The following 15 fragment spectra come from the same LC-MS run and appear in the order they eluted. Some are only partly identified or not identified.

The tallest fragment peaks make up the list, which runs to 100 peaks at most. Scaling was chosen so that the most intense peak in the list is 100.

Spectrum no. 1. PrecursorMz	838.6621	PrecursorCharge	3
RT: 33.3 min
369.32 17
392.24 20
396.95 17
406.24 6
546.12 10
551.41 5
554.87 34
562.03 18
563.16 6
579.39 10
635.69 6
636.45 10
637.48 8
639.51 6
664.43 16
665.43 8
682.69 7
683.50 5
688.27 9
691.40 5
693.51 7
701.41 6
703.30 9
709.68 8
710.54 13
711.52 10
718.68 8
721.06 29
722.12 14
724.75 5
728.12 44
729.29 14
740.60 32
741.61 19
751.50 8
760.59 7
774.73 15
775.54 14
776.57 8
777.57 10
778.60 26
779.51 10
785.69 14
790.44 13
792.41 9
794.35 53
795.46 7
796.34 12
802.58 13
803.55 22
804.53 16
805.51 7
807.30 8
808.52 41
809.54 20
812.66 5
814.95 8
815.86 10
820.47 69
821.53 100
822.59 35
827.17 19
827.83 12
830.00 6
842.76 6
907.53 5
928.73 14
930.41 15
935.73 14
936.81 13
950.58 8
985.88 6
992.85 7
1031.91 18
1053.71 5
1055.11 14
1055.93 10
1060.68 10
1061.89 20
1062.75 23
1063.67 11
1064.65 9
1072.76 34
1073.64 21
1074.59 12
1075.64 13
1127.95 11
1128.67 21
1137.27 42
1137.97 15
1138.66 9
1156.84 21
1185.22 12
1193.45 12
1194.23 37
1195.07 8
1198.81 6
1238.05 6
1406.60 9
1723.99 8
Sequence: unidentified

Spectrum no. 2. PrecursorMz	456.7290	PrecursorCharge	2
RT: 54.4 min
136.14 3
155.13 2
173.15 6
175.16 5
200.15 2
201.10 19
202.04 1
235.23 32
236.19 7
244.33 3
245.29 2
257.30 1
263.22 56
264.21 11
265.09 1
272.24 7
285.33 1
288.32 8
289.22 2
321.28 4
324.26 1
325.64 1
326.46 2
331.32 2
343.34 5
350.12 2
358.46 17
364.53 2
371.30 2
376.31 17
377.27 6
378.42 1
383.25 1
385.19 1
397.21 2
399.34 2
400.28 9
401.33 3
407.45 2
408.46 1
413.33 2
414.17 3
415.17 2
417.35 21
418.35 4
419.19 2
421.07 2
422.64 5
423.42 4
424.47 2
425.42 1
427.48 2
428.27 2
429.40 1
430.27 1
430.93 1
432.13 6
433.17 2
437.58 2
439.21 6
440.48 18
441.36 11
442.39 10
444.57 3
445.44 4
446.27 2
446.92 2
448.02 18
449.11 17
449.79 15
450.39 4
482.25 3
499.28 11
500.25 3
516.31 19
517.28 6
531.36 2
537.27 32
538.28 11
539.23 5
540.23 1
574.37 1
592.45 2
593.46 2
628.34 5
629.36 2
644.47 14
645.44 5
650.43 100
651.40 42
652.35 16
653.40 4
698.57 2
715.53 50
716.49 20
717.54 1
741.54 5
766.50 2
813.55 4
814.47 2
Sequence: VYLSEC[+71.0371]K, probability 90%
Fragment assignments:
136.14: imm Y
235.23: a2
263.22: b2
321.28: y2
376.31: b3
377.27: b3+i
448.02: precursor-H2O^2
450.39: y3
537.27: y4
538.28: y4+i
650.43: y5
651.40: y5+i
813.55: y6
814.47: y6+i

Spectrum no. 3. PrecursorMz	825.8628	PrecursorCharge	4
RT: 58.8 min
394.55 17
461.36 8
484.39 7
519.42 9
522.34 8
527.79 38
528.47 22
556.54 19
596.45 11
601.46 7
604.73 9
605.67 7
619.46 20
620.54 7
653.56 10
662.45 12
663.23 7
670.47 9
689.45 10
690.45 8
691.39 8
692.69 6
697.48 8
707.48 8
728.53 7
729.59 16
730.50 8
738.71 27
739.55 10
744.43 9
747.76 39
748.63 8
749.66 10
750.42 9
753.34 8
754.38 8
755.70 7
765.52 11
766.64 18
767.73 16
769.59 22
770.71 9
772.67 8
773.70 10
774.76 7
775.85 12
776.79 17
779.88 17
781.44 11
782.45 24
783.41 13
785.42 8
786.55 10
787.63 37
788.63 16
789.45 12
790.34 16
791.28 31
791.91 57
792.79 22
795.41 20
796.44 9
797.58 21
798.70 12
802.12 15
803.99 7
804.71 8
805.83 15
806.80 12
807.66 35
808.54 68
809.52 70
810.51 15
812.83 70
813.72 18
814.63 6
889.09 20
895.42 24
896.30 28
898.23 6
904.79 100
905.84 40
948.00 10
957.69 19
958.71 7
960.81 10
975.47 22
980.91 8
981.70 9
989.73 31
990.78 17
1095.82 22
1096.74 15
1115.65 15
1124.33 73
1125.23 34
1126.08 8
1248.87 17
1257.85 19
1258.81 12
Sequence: GPAGP[+15.9949]P[+15.9949]GGP[+15.9949]GDKGDP[+15.9949]GEDGQP[+15.9949]GPDGPP[+15.9949]GPAGTTGQR, probability 20%; alternatively GP[+15.9949]AGPP[+15.9949]GGP[+15.9949]GDKGDP[+15.9949]GEDGQP[+15.9949]GPDGPP[+15.9949]GPAGTTGQR, probability 20%
Fragment assignments for the leading candidate:
461.36: y4
527.79: y11^2
619.46: y6
620.54: y6+i
754.38: b17^2
787.63: y8
788.63: y8+i
904.79: b20^2
960.81: b21^2
989.73: b22^2
1124.33: b25^2
1257.85: b28^2

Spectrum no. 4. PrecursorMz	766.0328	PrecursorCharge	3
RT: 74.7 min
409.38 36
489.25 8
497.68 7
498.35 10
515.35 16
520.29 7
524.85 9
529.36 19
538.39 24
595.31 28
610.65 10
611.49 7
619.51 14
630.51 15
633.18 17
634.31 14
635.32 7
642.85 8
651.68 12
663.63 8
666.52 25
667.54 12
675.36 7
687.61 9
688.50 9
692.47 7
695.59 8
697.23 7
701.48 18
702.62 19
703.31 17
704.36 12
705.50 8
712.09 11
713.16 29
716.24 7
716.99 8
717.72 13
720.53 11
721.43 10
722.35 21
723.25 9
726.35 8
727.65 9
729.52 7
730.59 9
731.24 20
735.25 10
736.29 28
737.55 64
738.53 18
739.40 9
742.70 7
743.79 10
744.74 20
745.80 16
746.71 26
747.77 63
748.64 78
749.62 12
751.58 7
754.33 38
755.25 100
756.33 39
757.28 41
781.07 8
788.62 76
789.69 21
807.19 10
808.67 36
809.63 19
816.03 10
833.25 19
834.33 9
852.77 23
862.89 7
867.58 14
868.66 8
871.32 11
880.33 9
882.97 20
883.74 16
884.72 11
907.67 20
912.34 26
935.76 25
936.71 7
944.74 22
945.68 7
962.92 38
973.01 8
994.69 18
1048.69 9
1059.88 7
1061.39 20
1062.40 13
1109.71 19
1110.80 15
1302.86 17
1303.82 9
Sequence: RATTVTGTPC[+71.0371]QDWAAQEPHR, probability 75%
Fragment assignments:
409.38: y3
538.39: y4
619.51: y10^2
630.51: b6
666.52: y5
667.54: y5+i
687.61: b7
720.53: y6-NH3
737.55: y6
738.53: y6+i
755.25: y12^2
788.62: b8
789.69: b8+i
808.67: y7
809.63: y7+i
816.03: b15^2
867.58: b9-H2O
880.33: b16^2
944.74: b17^2
994.69: y8
1109.71: y9
1110.80: y9+i
1302.86: b12
1303.82: b12+i

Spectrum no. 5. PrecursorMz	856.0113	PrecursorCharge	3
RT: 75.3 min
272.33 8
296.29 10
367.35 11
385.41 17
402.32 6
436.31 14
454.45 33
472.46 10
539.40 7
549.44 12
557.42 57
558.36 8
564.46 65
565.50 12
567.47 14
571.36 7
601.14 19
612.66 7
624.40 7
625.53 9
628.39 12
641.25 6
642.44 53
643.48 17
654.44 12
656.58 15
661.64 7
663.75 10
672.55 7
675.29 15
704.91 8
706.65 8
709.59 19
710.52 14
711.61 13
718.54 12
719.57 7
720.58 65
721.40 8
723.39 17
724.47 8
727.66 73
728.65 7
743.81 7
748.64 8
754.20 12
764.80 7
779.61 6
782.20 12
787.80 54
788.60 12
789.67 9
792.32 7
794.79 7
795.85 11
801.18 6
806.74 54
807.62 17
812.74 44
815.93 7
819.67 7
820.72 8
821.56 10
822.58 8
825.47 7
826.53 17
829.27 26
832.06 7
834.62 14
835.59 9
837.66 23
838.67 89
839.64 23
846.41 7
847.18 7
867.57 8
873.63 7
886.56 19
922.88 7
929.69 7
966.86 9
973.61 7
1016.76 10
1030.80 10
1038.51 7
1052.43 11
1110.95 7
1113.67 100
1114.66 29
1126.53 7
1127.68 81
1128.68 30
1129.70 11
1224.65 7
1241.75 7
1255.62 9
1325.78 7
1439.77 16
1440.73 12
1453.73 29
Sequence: no confident match

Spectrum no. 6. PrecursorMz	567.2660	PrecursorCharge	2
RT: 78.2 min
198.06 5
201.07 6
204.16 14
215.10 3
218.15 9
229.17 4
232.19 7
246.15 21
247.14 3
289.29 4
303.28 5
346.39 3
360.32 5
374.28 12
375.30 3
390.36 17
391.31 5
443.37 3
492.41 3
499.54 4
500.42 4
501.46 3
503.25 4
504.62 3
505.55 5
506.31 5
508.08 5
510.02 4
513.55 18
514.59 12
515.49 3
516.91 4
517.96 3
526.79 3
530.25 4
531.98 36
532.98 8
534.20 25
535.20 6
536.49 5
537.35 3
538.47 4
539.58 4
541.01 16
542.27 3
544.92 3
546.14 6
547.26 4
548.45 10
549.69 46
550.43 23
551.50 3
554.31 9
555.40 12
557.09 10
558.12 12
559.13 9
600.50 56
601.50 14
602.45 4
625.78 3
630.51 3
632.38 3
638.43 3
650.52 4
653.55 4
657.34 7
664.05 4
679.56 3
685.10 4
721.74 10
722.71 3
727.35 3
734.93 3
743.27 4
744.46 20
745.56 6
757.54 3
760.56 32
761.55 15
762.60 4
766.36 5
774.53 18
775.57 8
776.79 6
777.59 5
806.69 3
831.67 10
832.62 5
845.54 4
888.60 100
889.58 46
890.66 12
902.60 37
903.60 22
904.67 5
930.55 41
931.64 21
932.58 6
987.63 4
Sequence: AC[+71.0371]GAC[+57.0215]PLWGK, probability 90%
Fragment assignments:
204.16: y2
218.15: a2
246.15: b2
303.28: b3
374.28: b4
375.30: b4+i
390.36: y3
391.31: y3+i
531.98: y9^2
534.20: b5
535.20: b5+i
600.50: y5
601.50: y5+i
744.46: b7
745.56: b7+i
760.56: y6
761.55: y6+i
831.67: y7
832.62: y7+i
888.60: y8
889.58: y8+i
930.55: b8
931.64: b8+i
987.63: b9

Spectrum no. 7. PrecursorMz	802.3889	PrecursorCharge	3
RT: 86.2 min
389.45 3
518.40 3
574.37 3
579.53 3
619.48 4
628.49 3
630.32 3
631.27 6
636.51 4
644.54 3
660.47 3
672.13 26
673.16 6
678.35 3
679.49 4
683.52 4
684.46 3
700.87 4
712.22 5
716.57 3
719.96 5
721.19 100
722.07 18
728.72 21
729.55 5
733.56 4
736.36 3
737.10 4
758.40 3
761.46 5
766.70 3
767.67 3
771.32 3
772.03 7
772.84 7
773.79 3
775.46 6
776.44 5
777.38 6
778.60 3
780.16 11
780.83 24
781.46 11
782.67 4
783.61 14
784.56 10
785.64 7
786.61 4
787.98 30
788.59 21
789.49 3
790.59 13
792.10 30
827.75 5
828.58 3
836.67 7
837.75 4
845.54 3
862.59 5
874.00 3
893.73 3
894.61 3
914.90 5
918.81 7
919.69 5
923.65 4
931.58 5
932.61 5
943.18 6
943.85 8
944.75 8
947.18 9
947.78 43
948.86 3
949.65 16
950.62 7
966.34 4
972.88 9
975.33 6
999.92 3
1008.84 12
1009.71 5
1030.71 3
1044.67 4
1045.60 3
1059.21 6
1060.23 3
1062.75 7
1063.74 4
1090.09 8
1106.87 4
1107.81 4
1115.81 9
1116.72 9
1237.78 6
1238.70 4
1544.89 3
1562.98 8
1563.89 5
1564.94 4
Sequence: KGC[+57.0215]QQGQ[+0.9840]GAEINAISENTETLR, probability 40%; alternatively KGC[+57.0215]QQ[+0.9840]GQGAEINAISENTETLR, probability 20%; alternatively KGC[+57.0215]QQGQGAEIN[+0.9840]AISENTETLR, probability 15%; alternatively KGC[+57.0215]Q[+0.9840]QGQGAEINAISENTETLR, probability 10%
Fragment assignments for the leading candidate:
389.45: y3
518.40: y4
619.48: y5
672.13: y12-H2O^2 or b13^2
728.72: b14^2
733.56: y6
780.83: y14^2
788.59: b7
789.49: b7+i
862.59: y7
931.58: y8-H2O
949.65: y8
950.62: y8+i
1008.84: b19^2
1030.71: y19^2
1044.67: y9-H2O
1062.75: y9
1063.74: y9+i
1115.81: y10-H2O

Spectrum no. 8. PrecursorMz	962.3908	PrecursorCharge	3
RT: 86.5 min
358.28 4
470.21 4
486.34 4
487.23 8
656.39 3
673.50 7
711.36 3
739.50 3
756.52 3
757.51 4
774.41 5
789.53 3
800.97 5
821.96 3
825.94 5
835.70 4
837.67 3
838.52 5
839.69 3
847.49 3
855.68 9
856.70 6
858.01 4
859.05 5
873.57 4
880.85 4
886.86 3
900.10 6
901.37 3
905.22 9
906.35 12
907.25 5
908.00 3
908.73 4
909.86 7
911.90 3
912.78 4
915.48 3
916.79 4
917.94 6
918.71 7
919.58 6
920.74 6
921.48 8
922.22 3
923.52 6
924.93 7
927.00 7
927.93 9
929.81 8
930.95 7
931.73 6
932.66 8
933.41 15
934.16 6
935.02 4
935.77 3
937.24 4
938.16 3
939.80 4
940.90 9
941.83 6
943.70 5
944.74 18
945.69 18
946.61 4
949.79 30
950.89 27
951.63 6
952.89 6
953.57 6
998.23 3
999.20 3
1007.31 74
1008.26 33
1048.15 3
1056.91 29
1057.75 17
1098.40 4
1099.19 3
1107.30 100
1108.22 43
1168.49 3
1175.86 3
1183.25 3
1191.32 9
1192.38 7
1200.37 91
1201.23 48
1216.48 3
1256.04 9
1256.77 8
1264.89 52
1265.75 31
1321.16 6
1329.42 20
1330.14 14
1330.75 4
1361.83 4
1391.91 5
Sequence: NNEEWTVDSC[+57.0215]TEC[+71.0371]HC[+57.0215]QNSVTIC[+57.0215]K, probability 25%
Fragment assignments:
358.28: b3
487.23: b4
774.41: b6
825.94: y13^2
906.35: y14^2
949.79: y15^2
1007.31: y16^2
1056.91: y17^2
1107.30: y18^2
1191.32: y19-H2O^2 or y19-NH3^2
1200.37: y19^2
1264.89: y20^2
1329.42: y21^2

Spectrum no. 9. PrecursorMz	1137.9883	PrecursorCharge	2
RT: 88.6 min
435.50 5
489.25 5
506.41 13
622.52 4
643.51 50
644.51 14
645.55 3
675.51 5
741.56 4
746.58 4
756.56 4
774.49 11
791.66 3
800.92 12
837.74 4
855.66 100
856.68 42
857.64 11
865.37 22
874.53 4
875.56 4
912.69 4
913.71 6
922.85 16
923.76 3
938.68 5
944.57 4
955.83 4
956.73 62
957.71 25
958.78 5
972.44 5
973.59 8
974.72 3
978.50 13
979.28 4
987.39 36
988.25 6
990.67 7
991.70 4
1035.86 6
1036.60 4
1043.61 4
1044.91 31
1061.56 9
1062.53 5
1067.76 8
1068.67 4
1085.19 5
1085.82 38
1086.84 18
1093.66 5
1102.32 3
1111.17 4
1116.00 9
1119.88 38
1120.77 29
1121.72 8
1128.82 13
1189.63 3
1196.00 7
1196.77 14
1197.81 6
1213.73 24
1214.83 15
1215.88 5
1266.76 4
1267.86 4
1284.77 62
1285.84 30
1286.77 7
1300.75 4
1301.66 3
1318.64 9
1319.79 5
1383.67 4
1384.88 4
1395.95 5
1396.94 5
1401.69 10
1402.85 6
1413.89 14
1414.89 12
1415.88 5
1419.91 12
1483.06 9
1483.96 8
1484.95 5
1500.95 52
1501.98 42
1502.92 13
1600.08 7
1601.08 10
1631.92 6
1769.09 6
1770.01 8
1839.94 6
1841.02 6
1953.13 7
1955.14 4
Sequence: GEDEDEVSEAQETPDHAIFR picked at isotope +1, probability 75%
Fragment assignments:
435.50: y3
506.41: y4
643.51: y5
644.51: y5+i
675.51: b6
741.56: y6-NH3
746.58: a7
756.56: b7-H2O
774.49: b7
837.74: y7-H2O
855.66: y7
856.68: y7+i
865.37: y15^2
922.85: y16^2
938.68: y8-H2O
956.73: y8
957.71: y8+i
972.44: b9-H2O
987.39: y17^2
990.67: b9
991.70: b9+i
1043.61: b10-H2O
1044.91: y18^2
1061.56: b10
1062.53: b10+i
1067.76: y9-H2O
1085.82: y9
1086.84: y9+i
1128.82: precursor-H2O^2
1189.63: b11
1196.77: y10-NH3
1197.81: y10-NH3+i
1213.73: y10
1214.83: y10+i
1266.76: y11-H2O
1284.77: y11
1285.84: y11+i
1300.75: b12-H2O
1318.64: b12
1319.79: b12+i
1395.95: y12-H2O
1401.69: b13-H2O
1413.89: y12
1414.89: y12+i
1419.91: b13
1500.95: y13
1501.98: y13+i
1600.08: y14
1631.92: b15
1839.94: b17
1841.02: b17+i
1953.13: b18
1955.14: y17-H2O

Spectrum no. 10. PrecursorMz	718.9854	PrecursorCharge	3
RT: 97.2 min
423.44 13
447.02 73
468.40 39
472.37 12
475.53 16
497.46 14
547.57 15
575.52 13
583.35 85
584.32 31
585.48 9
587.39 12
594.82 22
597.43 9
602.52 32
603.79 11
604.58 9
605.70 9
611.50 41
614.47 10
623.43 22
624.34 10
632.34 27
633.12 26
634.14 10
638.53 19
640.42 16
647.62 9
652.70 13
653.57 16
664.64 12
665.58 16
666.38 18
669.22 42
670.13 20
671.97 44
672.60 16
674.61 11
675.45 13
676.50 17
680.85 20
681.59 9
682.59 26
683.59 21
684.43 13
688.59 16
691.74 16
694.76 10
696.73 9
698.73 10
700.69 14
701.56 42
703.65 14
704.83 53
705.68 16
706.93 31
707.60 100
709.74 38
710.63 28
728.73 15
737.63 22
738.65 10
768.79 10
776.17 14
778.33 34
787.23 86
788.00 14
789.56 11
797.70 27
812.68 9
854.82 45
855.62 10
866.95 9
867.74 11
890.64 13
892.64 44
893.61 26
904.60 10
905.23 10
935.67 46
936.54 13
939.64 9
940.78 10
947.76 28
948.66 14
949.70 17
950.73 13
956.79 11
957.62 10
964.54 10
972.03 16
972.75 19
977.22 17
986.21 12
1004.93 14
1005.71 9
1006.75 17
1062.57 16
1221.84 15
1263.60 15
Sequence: LAGGTDSC[+57.0215]QGDSGGPLVC[+57.0215]FEK, probability 99%
Fragment assignments:
423.44: y3
447.02: y7^2
497.46: b6-H2O
547.57: y10^2
575.52: b12^2
583.35: y4
584.32: y4+i
602.52: b7
671.97: b15-H2O^2
682.59: y5
737.63: b16^2
787.23: b17^2
890.64: b9
892.64: y7
893.61: y7+i
940.78: b19^2
949.70: y8
950.73: y8+i
986.21: y19^2
1006.75: y9
1062.57: b11
1263.60: b14

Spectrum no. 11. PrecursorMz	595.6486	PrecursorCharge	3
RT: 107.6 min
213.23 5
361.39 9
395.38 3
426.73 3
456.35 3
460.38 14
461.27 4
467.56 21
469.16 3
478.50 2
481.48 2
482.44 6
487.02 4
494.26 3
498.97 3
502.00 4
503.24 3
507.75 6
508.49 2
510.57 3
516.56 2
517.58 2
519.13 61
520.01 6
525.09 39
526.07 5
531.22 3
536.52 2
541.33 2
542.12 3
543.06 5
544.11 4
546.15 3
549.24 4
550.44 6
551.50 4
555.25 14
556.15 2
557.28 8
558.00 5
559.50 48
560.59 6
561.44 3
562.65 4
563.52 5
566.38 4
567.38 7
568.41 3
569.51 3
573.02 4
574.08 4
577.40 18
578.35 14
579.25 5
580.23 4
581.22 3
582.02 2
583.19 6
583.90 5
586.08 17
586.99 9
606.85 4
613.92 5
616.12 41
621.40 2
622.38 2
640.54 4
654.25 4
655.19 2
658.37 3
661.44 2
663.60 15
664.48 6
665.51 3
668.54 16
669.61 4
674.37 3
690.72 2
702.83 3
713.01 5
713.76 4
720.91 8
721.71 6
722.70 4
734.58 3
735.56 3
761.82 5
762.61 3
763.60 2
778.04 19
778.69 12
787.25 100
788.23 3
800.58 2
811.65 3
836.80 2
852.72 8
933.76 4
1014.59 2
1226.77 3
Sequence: VIPAC[+71.0371]LPSPNYVVADR, probability 75%
Fragment assignments:
213.23: b2
361.39: y3
460.38: y4
461.27: y4+i
467.56: y8^2
559.50: y5
560.59: y5+i
616.12: y11^2
663.60: b12^2
668.54: b6
669.61: b6+i
778.04: y14-H2O^2
787.25: y14^2
1226.77: b11

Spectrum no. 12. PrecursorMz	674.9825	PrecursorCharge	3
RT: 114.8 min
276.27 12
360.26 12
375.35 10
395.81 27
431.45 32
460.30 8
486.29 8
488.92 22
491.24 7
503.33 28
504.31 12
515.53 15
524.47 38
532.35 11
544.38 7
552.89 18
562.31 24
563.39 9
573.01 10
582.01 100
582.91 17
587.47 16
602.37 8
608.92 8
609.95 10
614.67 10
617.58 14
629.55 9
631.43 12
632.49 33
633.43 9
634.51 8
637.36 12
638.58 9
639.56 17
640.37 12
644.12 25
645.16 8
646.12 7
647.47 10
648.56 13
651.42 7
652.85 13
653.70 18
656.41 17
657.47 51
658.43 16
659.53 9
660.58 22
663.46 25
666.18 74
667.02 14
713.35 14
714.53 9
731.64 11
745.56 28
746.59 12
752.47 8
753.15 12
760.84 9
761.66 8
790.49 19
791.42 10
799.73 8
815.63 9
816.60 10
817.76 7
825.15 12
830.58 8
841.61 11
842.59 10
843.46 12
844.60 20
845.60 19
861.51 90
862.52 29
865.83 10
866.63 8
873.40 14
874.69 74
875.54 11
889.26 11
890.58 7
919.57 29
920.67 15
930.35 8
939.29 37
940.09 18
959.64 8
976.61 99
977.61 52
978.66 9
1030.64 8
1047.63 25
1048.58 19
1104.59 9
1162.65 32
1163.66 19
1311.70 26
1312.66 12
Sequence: M[+15.9949]VSDINNAWGC[+71.0371]LEQVEK, probability 75%
Fragment assignments:
276.27: y2
375.35: y3
431.45: b8^2
460.30: y7^2
486.29: y4-NH3
488.92: y8^2
503.33: y4
504.31: y4+i
515.53: b9-H2O^2
524.47: b9^2
552.89: b10^2
562.31: b5
563.39: b5+i
582.01: y9^2
617.58: y10^2
632.49: y5
633.43: y5+i
731.64: y12^2
745.56: y6
746.59: y6+i
790.49: b7
791.42: b7+i
825.15: b14^2
843.46: b8-H2O
861.51: b8
862.52: b8+i
874.69: b15^2
889.26: y15^2
919.57: y7
920.67: y7+i
939.29: b16^2
976.61: y8
977.61: y8+i
1030.64: b9-NH3
1047.63: b9
1048.58: b9+i
1104.59: b10
1162.65: y9
1163.66: y9+i

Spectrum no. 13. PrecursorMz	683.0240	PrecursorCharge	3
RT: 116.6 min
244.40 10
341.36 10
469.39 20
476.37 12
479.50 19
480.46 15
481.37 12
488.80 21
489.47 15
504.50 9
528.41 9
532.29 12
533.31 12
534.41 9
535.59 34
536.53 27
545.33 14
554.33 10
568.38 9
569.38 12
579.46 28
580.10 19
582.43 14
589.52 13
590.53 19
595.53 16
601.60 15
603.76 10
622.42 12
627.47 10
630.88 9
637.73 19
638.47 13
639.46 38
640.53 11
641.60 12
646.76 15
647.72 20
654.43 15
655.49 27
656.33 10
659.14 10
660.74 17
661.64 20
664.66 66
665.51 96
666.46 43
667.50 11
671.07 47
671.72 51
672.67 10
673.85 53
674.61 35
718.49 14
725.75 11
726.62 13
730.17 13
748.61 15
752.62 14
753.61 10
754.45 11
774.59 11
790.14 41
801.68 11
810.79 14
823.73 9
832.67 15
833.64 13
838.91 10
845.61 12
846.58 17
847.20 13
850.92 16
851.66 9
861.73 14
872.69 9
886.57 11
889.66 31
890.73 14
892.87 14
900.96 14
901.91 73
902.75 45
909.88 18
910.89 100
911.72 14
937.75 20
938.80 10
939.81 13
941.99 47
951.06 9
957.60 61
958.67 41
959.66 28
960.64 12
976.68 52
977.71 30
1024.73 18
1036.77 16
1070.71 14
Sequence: LISLTDENALSGNEELTVK picked at isotope +1, probability 65%; alternatively LISLTDENALSGN[+0.9840]EELTVK, probability 10%; alternatively LISLTDEN[+0.9840]ALSGNEELTVK, probability 10%
Fragment assignments for the leading candidate:
479.50: b9^2
488.80: y9^2
528.41: b5
579.46: b11^2
589.52: y5
718.49: y6
810.79: y15^2
832.67: y7
886.57: b8
889.66: y8
890.73: y8+i
910.89: y17^2
957.60: b9
958.67: b9+i
976.68: y9
977.71: y9+i
1070.71: b10

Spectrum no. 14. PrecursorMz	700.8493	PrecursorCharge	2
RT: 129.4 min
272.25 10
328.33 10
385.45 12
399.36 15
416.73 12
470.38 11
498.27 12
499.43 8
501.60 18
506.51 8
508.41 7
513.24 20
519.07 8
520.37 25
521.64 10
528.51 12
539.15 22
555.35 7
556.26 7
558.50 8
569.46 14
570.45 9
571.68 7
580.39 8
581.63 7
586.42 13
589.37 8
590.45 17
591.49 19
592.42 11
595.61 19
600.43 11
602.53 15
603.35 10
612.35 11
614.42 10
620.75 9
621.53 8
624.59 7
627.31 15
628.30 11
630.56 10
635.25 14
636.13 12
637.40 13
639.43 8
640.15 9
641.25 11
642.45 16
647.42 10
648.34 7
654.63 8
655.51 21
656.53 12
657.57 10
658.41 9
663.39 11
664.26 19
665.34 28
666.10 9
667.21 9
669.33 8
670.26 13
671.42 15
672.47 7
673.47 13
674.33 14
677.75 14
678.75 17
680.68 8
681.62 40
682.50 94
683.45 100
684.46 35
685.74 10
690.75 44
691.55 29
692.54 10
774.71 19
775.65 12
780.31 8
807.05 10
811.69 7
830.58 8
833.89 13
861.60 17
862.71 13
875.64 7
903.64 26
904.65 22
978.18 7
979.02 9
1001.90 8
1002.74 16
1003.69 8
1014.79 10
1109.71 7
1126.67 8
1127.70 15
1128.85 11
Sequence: PDDAVEALADSLGK, probability 40%
Fragment assignments:
328.33: b3
399.36: b4
470.38: a5
498.27: b5
590.45: y6
774.71: y8
775.65: y8+i
811.69: b8
903.64: y9
1002.74: y10
1003.69: y10+i

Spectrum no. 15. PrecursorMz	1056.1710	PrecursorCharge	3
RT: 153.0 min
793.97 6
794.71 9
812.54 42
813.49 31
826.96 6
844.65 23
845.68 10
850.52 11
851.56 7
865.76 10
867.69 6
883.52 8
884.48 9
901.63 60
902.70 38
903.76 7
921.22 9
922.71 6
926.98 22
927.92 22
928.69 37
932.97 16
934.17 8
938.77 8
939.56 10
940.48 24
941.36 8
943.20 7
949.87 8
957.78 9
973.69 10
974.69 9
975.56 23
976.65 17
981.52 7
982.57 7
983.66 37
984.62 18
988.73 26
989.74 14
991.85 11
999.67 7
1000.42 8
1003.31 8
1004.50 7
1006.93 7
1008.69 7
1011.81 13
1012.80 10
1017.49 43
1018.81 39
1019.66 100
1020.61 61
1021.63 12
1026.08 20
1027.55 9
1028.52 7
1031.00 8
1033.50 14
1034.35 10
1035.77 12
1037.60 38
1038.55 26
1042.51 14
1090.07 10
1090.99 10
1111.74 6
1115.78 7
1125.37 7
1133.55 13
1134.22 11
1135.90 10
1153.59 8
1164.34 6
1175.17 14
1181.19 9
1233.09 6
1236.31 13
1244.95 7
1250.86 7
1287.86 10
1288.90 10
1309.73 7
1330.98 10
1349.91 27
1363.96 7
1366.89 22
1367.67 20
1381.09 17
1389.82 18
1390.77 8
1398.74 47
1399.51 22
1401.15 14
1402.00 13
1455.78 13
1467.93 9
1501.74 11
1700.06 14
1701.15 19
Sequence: EQLPPMSEDFLLDALSEDFSGPQNASSLK picked at isotope +1, probability 25%
Fragment assignments:
793.97: b14^2
844.65: y8
845.68: y8+i
850.52: b15^2
883.52: y17^2 or y9-H2O
901.63: y9
902.70: y9+i
988.73: y10
989.74: y10+i
1027.55: b9
1028.52: b9+i
1135.90: y11
1250.86: y12
1287.86: b11
1288.90: b11+i
1349.91: y25^2
1366.89: b25^2
1700.06: b15

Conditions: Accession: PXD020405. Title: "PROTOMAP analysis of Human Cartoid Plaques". Sample origin: Homo sapiens. The study compares the proteome of ruptured (ulcerated) regions of human carotid atherosclerotic plaques with stable plaque tissue from the same specimens, using the PROTOMAP approach. Recorded for this sample: material: carotid atherosclerotic plaque tissue; clinical group: carotid atherosclerosis; method: SDS-PAGE in-gel tryptic digest, label-free LC-MS/MS; fraction: gel band 5. Enzyme used for proteolysis: trypsin. Fragmented by CID. Fragment m/z values are accurate only to about 0.5.